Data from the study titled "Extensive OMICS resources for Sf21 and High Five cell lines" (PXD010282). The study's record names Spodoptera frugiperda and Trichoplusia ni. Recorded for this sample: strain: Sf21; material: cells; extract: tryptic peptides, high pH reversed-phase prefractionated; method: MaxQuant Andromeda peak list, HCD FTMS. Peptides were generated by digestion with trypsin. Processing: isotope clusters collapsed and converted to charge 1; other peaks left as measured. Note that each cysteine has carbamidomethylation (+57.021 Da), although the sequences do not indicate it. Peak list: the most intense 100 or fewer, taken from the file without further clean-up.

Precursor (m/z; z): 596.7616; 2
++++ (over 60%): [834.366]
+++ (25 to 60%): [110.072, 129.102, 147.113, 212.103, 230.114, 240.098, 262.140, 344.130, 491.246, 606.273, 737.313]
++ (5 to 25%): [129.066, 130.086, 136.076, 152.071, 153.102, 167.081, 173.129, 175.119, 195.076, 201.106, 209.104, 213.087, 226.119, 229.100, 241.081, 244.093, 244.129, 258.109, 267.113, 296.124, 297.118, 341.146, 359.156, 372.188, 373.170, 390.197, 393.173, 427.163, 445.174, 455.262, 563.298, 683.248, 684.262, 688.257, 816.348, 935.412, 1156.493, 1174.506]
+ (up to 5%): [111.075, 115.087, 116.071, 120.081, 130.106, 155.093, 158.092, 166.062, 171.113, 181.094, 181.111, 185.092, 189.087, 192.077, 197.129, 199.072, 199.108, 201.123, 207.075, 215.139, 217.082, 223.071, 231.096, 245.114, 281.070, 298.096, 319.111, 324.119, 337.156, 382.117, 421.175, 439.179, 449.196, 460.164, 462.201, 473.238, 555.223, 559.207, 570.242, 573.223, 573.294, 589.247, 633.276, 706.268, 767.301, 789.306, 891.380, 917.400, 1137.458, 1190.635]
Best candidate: QETPMDTQDK - 0.99
Molecular formula: C47H77N13O21S; Precursor error: +0.7 ppm; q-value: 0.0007; Measured neutral mass: 1191.509 Da
Peak annotations:
  129.10 y1-H2O
  130.09 y1-NH3
  130.11 y1-H2O M+1
  147.11 y1
  171.11 internal TP-CO
  189.09 internal DT-CO
  199.07 internal DT-H2O
  199.11 internal TP
  201.11 internal PM-CO
  213.09 internal ET-H2O
  217.08 internal DT
  229.10 internal PM
  230.11 a2
  231.10 internal ET
  240.10 b2-H2O
  241.08 b2-NH3
  244.09 internal QD
  244.13 y2-H2O
  245.11 y2-NH3
  258.11 b2
  262.14 y2
  341.15 b3-H2O
  344.13 internal PMD
  359.16 b3
  372.19 y3-H2O
  373.17 y3-NH3
  390.20 y3
  439.18 b4-NH3
  445.17 internal TPMD
  460.16 internal DTQD
  473.24 y4-H2O
  491.25 y4
  589.25 y5-NH3
  606.27 y5
  684.26 b6-H2O
  688.26 internal PMDTQD
  737.31 y6
  816.35 y7-H2O
  834.37 y7
  917.40 y8-H2O
  935.41 y8